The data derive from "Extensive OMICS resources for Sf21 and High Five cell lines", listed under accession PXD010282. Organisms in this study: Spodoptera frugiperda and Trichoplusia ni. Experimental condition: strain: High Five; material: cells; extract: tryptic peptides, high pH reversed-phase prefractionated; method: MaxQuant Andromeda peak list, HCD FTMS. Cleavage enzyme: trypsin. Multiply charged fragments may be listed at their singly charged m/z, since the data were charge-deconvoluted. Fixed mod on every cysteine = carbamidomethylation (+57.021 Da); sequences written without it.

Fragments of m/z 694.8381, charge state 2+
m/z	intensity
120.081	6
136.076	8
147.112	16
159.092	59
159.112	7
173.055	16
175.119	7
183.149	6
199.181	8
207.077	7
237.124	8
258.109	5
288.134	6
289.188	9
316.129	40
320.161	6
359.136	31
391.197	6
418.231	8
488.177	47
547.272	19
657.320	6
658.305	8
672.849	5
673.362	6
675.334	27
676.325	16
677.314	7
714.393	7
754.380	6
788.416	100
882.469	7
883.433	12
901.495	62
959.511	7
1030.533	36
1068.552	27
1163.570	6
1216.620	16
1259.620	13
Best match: [Carbamyl]-EWEIIQEEAAK
P(correct): 0.90
Modifications: carbamylation on the N-terminus; Matched intensity: 73%; Bonds covered: 9 of 10; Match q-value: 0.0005; Protein: threonine--tRNA ligase (LOC113502506, A0A7E5WGS5); Observed mass: 1387.662 Da; Stretches of unproven order: none
Assigned peaks:
* 147.112 = y1
* 159.092 = Imm-W
* 173.055 = b1
* 258.109 = int(QE)
* 288.134 = int(WE-CO)
* 289.188 = y3
* 316.129 = int(WE)
* 359.136 = b2
* 418.231 = y4
* 488.177 = b3
* 547.272 = y5
* 657.320 = y6-H2O
* 658.305 = y6-NH3
* 675.334 = y6
* 788.416 = y7
* 901.495 = y8
* 1030.533 = y9
* 1216.620 = y10